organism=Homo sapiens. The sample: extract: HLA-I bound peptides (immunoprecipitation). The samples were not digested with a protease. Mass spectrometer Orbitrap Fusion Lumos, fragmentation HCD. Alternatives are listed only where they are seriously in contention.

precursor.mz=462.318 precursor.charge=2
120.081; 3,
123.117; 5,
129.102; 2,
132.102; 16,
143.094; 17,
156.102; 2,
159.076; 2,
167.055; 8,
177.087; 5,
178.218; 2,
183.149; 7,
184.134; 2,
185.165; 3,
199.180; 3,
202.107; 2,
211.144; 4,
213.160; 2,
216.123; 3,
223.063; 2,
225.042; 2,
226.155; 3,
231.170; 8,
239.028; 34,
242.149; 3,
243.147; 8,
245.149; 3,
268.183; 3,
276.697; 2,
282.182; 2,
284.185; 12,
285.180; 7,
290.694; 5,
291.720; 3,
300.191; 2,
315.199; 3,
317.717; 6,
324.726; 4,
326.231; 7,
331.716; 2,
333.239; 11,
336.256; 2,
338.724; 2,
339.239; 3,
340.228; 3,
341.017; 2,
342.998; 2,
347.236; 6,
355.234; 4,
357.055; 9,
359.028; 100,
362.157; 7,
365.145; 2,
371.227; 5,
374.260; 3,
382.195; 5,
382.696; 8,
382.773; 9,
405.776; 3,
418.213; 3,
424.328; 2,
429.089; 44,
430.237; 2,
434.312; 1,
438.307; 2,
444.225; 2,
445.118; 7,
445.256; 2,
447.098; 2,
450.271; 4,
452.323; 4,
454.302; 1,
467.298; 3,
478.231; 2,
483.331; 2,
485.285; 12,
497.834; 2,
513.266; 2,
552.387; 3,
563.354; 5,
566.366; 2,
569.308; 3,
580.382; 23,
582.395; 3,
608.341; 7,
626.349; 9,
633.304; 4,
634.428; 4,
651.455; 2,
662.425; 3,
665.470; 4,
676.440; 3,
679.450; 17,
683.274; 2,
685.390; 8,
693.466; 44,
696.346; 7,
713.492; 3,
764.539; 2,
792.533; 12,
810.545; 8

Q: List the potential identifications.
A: LPKIQLVI
Chance of being right: 99%
Not ruled out: n/a

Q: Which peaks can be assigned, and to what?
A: 132.102 is y1; 231.170 is y2; 713.492 is y6; 810.545 is y7; 405.776 is y7++; 211.144 is b2; 339.239 is b3; 452.323 is b4; 580.382 is b5; 290.694 is b5++; 693.466 is b6; 347.236 is b6++; 792.533 is b7; 213.160 is y2-H2O; 454.302 is y4-H2O; 434.312 is b4-H2O; 563.354 is b5-NH3; 282.182 is b5-NH3++; 676.440 is b6-NH3; 338.724 is b6-NH3++; 183.149 is a2; 424.328 is a4; 552.387 is a5; 665.470 is a6; 764.539 is a7; 355.234 is IQL internal; 467.298 is PKIQ internal; 483.331 is KIQL internal; 679.450 is PKIQLV internal

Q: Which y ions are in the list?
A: y1, y2, y6 and y7.

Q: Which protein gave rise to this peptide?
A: Cytochrome P450 26B1 (CYP26B1, Q9NR63), residues 158 to 165.